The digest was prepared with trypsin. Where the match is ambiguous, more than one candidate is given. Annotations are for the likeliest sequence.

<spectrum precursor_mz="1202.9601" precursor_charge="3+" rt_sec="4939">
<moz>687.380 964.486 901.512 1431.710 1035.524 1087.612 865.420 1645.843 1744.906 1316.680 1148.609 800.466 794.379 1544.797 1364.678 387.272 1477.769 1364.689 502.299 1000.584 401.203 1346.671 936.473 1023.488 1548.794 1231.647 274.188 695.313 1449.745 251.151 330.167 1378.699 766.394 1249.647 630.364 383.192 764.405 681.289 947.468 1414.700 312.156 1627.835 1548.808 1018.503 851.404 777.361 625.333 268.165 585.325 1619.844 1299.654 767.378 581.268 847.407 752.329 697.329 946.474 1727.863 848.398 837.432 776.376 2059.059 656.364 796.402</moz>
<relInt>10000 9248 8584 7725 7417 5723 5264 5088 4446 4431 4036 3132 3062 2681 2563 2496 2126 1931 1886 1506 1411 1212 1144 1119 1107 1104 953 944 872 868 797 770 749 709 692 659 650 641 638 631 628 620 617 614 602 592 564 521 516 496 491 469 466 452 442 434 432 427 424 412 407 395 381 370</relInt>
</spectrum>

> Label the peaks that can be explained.
274.19 [y2], 387.27 [y3], 502.30 [y4], 630.36 [y5], 687.38 [y6], 800.47 [y7], 901.51 [y8], 1000.58 [y9], 1087.61 [y10], 1316.68 [y12], 1431.71 [y13], 1544.80 [y14], 1645.84 [y15], 1744.91 [y16], 2059.06 [y20], 251.15 [b2], 581.27 [b5], 695.31 [b6], 794.38 [b7], 865.42 [b8], 964.49 [b9], 1035.52 [b10], 1148.61 [b11], 1249.65 [b12], 625.33 [b12^2], 1364.68 [b13], 1477.77 [b14], 1548.81 [b15], 1619.84 [b16], 1299.65 [y12-NH3], 1627.84 [y15-H2O], 776.38 [b7-H2O], 777.36 [b7-NH3], 847.41 [b8-H2O], 848.40 [b8-NH3], 946.47 [b9-H2O], 947.47 [b9-NH3], 1018.50 [b10-NH3], 1231.65 [b12-H2O], 1346.67 [b13-H2O], 766.39 [b15-NH3^2], 312.16 [int. LTD-H2O], 330.17 [int. LTD], 401.20 [int. ALTD]

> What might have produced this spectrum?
{"IHSQDNVAVALTDIAAGSVVTIDNDSVTLGQDIVR": "99%"}